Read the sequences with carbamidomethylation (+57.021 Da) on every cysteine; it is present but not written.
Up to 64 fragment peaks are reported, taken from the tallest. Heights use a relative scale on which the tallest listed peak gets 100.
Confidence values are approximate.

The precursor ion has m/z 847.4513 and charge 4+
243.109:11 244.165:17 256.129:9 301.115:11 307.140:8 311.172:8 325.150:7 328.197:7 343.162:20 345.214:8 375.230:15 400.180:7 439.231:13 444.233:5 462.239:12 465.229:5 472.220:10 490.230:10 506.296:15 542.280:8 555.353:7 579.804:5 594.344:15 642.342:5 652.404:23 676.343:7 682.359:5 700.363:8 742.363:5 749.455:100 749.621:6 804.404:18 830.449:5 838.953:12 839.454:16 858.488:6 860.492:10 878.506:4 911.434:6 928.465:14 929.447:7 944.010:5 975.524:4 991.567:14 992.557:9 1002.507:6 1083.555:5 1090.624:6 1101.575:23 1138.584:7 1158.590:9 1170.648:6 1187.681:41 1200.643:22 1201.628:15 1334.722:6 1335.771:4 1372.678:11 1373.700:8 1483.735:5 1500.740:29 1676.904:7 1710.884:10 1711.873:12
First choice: DVQPVHQPTVVN(deam)GQPLPASSFPVNQPPPLTPK - strong
Calculated monoisotopic mass: 3385.7670 Da; Error: +2.7 ppm; Backbone bonds with an ion: 17 of 31; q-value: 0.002; Source protein: Uncharacterized protein (RvY_14261-1, A0A1D1VUL1); Protein positions: 168-199; Taxon: Ramazzottius varieornatus; Residues whose order the peaks leave open: D1-Q3, P4-H6, P8-T9, N12-G13, P15-L16, P17-F21, N24-Q25, P28-L29, P31-K32
Explained peaks:
243.109 11 internal-NQ
244.165 17 y2
256.129 9 internal-PAS
301.115 11 internal-N(deam)GQ
307.140 8 unknown
311.172 8 internal-PVN
325.150 7 b3-H2O
328.197 7 unknown
343.162 20 b3
345.214 8 y3
375.230 15 y7++
400.180 7 unknown
439.231 13 internal-PVNQ
444.233 5 unknown
462.239 12 unknown
465.229 5 unknown
472.220 10 unknown
490.230 10 internal-PASSF
506.296 15 internal-PPPLT
542.280 8 b10-H2O++
555.353 7 y5
579.804 5 unknown
594.344 15 y11++
642.342 5 unknown
652.404 23 y6
676.343 7 b6
682.359 5 unknown
700.363 8 unknown
742.363 5 b14-NH3++
749.455 100 y7
749.621 6 unknown
804.404 18 b7
830.449 5 y16-NH3++
838.953 12 y16++
839.454 16 y16++ isotope
858.488 6 unknown
860.492 10 y8-NH3
878.506 4 unknown
911.434 6 unknown
928.465 14 unknown
929.447 7 unknown
944.010 5 y18++
975.524 4 unknown
991.567 14 y9
992.557 9 unknown
1002.507 6 b9
1083.555 5 b10-H2O
1090.624 6 y10
1101.575 23 b10
1138.584 7 unknown
1158.590 9 unknown
1170.648 6 y11-NH3
1187.681 41 y11
1200.643 22 b11
1201.628 15 unknown
1334.722 6 unknown
1335.771 4 unknown
1372.678 11 b13
1373.700 8 unknown
1483.735 5 b14-NH3
1500.740 29 b14
1676.904 7 y16
1710.884 10 b16
1711.873 12 b16 isotope

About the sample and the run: The study covers Ramazzottius varieornatus and Hypsibius exemplaris. Sample details: material: storage cells; treatment: starved 48 h. Enzyme used for proteolysis: trypsin. Mass spectrometer Orbitrap Exploris 480, fragmentation HCD.